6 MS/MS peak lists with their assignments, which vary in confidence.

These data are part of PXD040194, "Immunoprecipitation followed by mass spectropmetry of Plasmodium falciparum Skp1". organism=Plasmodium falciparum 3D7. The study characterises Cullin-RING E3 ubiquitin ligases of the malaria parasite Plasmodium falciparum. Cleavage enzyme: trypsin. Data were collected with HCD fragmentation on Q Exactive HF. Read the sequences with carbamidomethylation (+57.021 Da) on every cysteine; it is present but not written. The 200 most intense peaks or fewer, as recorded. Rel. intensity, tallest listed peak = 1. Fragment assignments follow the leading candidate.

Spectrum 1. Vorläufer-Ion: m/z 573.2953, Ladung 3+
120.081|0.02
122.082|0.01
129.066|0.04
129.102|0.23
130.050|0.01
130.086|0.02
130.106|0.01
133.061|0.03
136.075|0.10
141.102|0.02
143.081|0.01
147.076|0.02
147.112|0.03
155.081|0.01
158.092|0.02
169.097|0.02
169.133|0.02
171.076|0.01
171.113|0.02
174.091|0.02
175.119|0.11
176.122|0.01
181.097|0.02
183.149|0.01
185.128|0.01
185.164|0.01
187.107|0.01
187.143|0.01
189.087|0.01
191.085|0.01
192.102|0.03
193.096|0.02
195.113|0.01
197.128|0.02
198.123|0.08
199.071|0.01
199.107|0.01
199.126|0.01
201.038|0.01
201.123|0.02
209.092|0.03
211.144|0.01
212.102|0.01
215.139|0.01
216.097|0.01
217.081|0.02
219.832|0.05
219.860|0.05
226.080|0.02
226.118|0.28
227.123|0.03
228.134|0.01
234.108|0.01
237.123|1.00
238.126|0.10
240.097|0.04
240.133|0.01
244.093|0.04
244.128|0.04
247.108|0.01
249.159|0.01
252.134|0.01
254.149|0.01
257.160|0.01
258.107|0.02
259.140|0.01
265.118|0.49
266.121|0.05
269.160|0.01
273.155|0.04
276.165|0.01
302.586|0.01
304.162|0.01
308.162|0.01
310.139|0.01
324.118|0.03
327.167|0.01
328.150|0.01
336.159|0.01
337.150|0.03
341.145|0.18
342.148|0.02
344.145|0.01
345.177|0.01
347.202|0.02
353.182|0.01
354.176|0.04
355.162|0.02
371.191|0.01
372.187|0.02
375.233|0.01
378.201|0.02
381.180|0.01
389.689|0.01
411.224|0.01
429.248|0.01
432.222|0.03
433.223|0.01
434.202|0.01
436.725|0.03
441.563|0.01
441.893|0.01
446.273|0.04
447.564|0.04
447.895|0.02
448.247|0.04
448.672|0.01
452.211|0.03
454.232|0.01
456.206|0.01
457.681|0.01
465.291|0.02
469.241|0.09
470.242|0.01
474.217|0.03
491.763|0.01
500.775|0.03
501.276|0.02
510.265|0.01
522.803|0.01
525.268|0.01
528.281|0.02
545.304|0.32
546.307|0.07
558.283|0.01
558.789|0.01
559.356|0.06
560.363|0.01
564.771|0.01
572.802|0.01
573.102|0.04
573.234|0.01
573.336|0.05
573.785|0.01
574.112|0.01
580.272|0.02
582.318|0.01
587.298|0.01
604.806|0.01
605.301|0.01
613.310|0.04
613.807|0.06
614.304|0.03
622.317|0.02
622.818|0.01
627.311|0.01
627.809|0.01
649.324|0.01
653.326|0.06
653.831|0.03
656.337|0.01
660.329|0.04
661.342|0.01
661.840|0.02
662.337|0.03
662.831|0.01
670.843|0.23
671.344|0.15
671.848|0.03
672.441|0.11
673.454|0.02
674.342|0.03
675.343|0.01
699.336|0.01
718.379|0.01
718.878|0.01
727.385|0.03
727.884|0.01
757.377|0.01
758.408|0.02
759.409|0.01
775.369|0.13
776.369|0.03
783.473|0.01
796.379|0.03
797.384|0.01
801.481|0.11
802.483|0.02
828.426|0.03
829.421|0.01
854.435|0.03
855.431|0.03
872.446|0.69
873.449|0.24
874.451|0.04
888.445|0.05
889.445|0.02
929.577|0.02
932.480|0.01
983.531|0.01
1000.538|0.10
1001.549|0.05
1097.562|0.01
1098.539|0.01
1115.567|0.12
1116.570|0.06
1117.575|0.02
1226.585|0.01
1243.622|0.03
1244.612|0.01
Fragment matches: none made
Best candidate: none found

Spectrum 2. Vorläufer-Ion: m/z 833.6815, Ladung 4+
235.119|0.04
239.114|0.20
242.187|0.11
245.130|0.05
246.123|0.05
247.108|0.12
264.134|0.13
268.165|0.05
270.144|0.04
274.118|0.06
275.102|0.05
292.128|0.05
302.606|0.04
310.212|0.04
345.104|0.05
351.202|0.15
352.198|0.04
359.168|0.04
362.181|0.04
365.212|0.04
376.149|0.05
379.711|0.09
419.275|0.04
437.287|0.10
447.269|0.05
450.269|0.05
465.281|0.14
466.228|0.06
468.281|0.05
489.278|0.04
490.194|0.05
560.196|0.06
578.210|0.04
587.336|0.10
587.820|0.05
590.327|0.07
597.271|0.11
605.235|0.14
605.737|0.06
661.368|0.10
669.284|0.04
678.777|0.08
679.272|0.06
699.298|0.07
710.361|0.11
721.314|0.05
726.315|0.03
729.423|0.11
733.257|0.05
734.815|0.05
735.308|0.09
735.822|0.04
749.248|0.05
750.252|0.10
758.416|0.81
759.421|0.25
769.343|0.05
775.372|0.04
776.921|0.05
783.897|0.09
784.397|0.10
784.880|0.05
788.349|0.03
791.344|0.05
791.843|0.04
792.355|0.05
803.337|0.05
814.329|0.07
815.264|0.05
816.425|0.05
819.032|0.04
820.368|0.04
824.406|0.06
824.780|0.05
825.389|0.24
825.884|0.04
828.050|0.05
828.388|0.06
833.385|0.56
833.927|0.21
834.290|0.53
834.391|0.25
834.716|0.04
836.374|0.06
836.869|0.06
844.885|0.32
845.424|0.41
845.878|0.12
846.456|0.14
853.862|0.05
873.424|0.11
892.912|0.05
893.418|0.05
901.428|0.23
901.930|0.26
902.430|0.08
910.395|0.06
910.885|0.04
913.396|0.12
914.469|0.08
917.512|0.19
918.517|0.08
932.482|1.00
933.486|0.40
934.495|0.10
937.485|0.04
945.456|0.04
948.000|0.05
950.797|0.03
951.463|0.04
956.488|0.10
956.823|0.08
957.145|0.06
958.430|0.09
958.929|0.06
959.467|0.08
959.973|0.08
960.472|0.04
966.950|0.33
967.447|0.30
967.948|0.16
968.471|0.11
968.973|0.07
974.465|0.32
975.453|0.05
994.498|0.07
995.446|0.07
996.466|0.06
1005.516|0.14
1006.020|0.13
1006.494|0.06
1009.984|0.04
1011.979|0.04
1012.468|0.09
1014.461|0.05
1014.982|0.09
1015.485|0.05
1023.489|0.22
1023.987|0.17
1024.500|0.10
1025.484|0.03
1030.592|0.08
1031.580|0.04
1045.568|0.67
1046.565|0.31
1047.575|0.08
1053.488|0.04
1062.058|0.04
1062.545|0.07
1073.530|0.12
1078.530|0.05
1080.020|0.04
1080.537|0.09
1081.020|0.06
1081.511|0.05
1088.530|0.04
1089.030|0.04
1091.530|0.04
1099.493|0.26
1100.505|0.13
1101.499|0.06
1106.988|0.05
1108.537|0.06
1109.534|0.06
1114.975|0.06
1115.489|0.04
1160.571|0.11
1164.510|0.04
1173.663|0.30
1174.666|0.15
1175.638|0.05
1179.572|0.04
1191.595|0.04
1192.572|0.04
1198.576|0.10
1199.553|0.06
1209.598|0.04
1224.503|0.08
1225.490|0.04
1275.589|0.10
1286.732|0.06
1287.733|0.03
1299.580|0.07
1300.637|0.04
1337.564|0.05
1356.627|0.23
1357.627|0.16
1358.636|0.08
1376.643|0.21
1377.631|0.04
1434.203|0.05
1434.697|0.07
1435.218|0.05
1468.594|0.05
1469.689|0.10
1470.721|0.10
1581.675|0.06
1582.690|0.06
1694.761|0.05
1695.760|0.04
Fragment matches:
  932.482 y9
  758.416 y7
  1045.568 y10
  933.486 y9 iso1
  966.950 b17(2+)
  844.885 b15(2+)
  1046.565 y10 iso1
  1173.663 y11
  967.447 b17(2+) iso1
  901.930 b16(2+) iso1
  759.421 y7 iso1
  901.428 b16(2+)
  1023.489 b18(2+)
  239.114 internal TH
  1023.987 b18(2+) iso1
  967.948 b17(2+) iso2
  1174.666 y11 iso1
  1005.516 y18(2+)
  465.281 b4
  1006.020 y18(2+) iso1
  1073.530 y29(3+)
  242.187 internal IK
  710.361 b13-H2O(2+)
  587.336 y11(2+)
  437.287 a4
  661.368 y6
  934.495 y9 iso2
  956.488 y26(3+)
  379.711 y7(2+)
  958.430 b17-NH3(2+)
  1014.982 b18-NH3(2+)
  1047.575 y10 iso2
  914.469 y9-H2O
  956.823 y26(3+) iso1
  902.430 b16(2+) iso2
  590.327 y5
  1434.697 y26(2+) iso1
  994.498 b9
  1286.732 y12
  836.374 b15-NH3(2+)
  1108.537 b10
  958.929 b17-NH3(2+) iso1
  836.869 b15-NH3(2+) iso1
  1109.534 b10 iso1
  1434.203 y26(2+)
  1015.485 b18-NH3(2+) iso1
  893.418 b16-NH3(2+) iso1
  892.912 b16-NH3(2+)
  447.269 b4-H2O
  245.130 internal IM
  948.000 y17(2+)
  1080.020 b19(2+)
  310.212 b3-H2O
  489.278 y4
  937.485 b8
  352.198 internal ITH
  1209.598 b11
  270.144 internal PAT
  359.168 y3-NH3
  1062.058 y19(2+)
  1192.572 b11-NH3
  235.119 internal HP
  1091.530 b10-NH3
  1191.595 b11-H2O
  1287.733 y12 iso1
Best candidate: IITHPNFNGNTLDNDIMLIKLSSPATLNSR and a sodium ion in place of a proton (+21.982 Da), position not fixed by the fragments, probability 0.90

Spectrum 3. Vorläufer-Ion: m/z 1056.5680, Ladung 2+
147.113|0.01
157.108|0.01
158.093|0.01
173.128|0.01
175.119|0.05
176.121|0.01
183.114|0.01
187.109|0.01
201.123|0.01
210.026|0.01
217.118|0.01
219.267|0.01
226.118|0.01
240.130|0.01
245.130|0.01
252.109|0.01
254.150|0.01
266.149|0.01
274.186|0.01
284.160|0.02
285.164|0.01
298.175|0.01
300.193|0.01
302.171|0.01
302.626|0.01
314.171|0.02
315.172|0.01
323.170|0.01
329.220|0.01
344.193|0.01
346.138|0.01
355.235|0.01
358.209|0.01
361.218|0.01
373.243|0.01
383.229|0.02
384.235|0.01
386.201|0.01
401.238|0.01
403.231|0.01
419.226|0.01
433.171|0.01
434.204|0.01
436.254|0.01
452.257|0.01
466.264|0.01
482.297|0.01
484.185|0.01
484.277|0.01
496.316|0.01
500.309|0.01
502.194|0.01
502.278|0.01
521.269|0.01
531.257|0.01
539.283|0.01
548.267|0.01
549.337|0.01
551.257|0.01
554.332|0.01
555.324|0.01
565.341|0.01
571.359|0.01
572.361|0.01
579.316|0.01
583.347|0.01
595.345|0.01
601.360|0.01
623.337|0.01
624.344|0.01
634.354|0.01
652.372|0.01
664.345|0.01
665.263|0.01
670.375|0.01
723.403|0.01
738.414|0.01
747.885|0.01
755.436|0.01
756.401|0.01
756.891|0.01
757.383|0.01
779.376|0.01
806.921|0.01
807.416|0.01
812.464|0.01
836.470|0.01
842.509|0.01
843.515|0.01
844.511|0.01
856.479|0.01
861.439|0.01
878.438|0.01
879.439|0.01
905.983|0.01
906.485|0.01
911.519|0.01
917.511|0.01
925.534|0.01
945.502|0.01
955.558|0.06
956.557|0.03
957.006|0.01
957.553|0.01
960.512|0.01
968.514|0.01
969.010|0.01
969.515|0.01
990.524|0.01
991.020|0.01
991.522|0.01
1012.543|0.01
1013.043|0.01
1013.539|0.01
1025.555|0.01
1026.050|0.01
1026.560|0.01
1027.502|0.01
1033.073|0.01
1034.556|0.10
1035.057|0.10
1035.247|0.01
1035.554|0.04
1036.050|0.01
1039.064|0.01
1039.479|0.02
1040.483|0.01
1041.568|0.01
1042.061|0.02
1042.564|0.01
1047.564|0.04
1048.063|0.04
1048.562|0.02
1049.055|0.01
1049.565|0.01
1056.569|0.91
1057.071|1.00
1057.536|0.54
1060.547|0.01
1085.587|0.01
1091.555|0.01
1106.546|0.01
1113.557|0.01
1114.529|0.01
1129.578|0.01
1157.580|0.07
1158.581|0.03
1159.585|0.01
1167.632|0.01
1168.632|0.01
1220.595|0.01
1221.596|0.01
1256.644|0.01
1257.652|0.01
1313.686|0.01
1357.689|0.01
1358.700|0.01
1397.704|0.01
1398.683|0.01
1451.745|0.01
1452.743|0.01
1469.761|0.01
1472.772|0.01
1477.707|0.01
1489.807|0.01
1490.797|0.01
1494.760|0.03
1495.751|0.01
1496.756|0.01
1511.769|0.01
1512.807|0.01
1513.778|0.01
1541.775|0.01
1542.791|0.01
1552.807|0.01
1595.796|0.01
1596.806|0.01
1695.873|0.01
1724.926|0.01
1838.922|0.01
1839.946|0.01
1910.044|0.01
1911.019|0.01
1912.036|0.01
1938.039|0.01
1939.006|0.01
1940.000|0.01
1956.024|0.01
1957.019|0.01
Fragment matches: none made
Best candidate: not identified

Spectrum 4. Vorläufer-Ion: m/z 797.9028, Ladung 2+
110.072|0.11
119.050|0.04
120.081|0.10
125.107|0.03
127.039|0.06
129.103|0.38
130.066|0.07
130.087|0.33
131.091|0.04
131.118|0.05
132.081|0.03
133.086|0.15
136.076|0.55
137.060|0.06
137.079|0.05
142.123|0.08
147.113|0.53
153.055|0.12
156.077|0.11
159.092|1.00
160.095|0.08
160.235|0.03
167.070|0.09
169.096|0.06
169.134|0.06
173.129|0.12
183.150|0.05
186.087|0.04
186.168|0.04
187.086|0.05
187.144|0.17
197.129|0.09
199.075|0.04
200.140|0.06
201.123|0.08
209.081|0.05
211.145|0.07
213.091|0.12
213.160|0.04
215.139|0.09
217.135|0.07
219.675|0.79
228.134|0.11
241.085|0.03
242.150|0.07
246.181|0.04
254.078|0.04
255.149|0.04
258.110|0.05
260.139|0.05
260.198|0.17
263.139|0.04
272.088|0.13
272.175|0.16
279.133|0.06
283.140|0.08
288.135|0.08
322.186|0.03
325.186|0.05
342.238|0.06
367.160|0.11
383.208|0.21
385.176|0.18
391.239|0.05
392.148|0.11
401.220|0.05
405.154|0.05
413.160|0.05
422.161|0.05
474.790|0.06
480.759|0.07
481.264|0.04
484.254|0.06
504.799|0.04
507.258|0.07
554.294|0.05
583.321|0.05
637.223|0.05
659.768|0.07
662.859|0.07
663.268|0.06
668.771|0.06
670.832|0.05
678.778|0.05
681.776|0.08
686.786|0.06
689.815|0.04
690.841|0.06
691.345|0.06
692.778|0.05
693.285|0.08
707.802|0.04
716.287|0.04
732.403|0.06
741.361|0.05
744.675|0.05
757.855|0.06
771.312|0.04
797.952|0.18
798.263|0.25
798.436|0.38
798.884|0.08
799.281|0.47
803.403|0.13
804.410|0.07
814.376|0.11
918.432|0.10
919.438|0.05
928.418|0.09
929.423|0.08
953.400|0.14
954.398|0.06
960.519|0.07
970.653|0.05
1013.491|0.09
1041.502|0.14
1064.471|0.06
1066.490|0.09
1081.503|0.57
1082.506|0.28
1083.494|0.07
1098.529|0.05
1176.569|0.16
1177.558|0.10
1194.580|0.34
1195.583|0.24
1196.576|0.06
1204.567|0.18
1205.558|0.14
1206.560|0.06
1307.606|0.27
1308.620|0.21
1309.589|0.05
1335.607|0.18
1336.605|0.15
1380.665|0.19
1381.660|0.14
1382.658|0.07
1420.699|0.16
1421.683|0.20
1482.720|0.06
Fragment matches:
  159.092 imm. W
  1081.503 y8
  136.076 imm. Y
  147.113 y1
  129.103 y1-H2O
  1194.580 y9
  130.087 y1-NH3
  1082.506 y8 iso1
  1307.606 a10
  1195.583 y9 iso1
  1308.620 a10 iso1
  383.208 b3-H2O
  1380.665 y10
  1335.607 b10
  1204.567 b9
  187.144 a2
  260.198 y2
  1176.569 y9-H2O
  1336.605 b10 iso1
  1381.660 y10 iso1
  1041.502 b8
  814.376 b6
  228.134 internal NI
  918.432 y7
  215.139 b2
  928.418 b7
  197.129 b2-H2O
  160.095 imm. W iso1
  288.135 internal TW
  929.423 b7 iso1
  1382.658 y10 iso2
  200.140 internal NI-CO
  1196.576 y9 iso2
  690.841 y10(2+)
  1064.471 y8-NH3
  691.345 y10(2+) iso1
  919.438 y7 iso1
  401.220 b3
  391.239 y3
  137.079 imm. Y iso1
  741.361 y11(2+)
  260.139 internal TW-CO
  131.091 y1-NH3 iso1
Best candidate: LTWIYDNIYMIK + a sodium ion in place of a proton (+21.982 Da) (site open), probability 0.90

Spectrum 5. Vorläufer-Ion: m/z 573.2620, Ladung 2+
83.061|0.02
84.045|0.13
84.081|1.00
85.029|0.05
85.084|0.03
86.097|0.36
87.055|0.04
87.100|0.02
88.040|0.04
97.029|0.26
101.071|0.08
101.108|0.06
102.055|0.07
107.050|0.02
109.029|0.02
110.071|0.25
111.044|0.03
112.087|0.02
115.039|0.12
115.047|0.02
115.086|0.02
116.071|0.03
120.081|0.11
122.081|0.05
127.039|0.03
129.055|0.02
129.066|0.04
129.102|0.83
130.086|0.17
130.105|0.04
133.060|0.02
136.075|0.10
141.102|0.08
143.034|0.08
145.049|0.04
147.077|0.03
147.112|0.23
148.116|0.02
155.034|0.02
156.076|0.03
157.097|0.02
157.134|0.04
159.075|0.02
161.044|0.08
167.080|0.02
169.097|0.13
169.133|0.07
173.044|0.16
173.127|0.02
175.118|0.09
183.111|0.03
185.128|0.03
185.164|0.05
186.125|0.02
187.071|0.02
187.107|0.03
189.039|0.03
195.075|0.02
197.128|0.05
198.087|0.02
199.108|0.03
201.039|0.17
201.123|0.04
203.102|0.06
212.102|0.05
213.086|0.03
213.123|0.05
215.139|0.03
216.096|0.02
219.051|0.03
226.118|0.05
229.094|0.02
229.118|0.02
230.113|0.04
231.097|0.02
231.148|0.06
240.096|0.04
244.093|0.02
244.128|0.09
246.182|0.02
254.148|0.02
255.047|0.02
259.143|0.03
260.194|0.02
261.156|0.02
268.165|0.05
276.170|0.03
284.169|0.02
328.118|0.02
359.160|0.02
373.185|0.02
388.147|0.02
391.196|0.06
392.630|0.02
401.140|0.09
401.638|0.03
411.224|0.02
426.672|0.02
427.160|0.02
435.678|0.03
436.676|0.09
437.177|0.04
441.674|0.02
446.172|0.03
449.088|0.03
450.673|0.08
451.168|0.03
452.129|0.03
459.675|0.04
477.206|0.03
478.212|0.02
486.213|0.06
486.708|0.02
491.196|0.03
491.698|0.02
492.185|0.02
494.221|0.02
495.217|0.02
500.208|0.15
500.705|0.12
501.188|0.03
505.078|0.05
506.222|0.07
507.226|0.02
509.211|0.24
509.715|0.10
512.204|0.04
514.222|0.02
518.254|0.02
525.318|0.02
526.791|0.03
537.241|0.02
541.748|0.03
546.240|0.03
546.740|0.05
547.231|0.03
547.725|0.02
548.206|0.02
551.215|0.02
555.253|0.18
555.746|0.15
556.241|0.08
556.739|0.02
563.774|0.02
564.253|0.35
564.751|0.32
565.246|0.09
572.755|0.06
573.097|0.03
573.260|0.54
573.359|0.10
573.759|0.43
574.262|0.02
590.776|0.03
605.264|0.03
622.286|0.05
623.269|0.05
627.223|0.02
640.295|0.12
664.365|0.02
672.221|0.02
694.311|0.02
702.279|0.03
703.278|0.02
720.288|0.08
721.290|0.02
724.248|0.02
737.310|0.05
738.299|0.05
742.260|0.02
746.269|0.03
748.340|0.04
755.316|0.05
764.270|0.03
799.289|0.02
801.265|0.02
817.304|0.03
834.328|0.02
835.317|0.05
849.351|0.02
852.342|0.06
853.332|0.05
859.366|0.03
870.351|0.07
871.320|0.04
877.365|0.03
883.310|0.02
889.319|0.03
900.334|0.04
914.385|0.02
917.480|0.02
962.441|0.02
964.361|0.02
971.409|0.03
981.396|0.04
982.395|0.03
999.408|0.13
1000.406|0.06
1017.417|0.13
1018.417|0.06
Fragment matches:
  84.081 imm. K-NH3
  129.102 y1-H2O
  573.260 p(2+)
  573.759 p(2+) iso1
  564.253 p-H2O(2+)
  564.751 p-H2O(2+) iso1
  509.211 y8(2+)
  147.112 y1
  130.086 y1-NH3
  500.208 b8(2+)
  1017.417 y8
  999.408 b8
  84.045 imm. Q-NH3
  640.295 y5
  500.705 b8(2+) iso1
  120.081 imm. F
  509.715 y8(2+) iso1
  401.140 b6(2+)
  450.673 b7(2+)
  101.071 imm. Q
  506.222 b4
  870.351 y7
  1000.406 b8 iso1
  101.108 a1
  852.342 y7-H2O
  391.196 b3
  1018.417 y8 iso1
  622.286 y5-H2O
  737.310 y6-H2O
  738.299 y6-NH3
  755.316 y6
  623.269 y5-NH3
  900.334 b7
  130.105 y1-H2O iso1
  88.040 imm. D
  981.396 b8-H2O
  435.678 y7(2+)
  85.084 imm. K-NH3 iso1
  491.196 b8-H2O(2+)
  971.409 a8
  401.638 b6(2+) iso1
  259.143 b2-NH3
  276.170 b2
  982.395 b8-H2O iso1
  246.182 y2
  883.310 b7-NH3
  574.262 p(2+) iso2
  801.265 b6
  491.698 b8-H2O(2+) iso1
  426.672 y7-H2O(2+)
  427.160 y7-NH3(2+)
  148.116 y1 iso1
  507.226 b4 iso1
  392.630 b6-NH3(2+)
  373.185 b3-H2O
Best candidate: KFDDQEVVK, carrying a calcium ion in place of two protons (+37.947 Da) at an undetermined site, probability 0.90

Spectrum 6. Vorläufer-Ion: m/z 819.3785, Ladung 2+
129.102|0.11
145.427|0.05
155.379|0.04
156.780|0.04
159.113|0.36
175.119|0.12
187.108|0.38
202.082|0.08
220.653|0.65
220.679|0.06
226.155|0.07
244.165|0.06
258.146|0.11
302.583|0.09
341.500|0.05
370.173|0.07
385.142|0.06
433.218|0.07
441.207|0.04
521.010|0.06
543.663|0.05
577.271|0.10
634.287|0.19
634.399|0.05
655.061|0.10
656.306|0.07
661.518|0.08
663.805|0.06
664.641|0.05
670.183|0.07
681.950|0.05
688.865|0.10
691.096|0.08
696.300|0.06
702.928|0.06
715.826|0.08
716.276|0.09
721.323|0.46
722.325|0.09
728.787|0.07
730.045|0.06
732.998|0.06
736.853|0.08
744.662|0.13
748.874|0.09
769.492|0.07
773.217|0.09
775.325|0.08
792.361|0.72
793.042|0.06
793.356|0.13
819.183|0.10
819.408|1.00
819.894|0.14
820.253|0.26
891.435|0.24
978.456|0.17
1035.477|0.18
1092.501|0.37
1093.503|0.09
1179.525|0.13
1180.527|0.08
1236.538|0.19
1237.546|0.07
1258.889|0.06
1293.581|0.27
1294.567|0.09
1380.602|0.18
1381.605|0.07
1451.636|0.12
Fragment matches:
  792.361 y9
  721.323 y8
  1092.501 y13
  891.435 y10
  634.287 y7
  1035.477 y12
  978.456 y11
  1179.525 y14
  175.119 y1
  258.146 internal SVA
  577.271 y6
  1093.503 y13 iso1
  722.325 y8 iso1
  775.325 y9-NH3
  202.082 b3
  1180.527 y14 iso1
  370.173 b5-H2O
  433.218 y4
  441.207 b6-H2O
Best candidate: SGGSVASGGSVASGGSGNSR, probability 0.99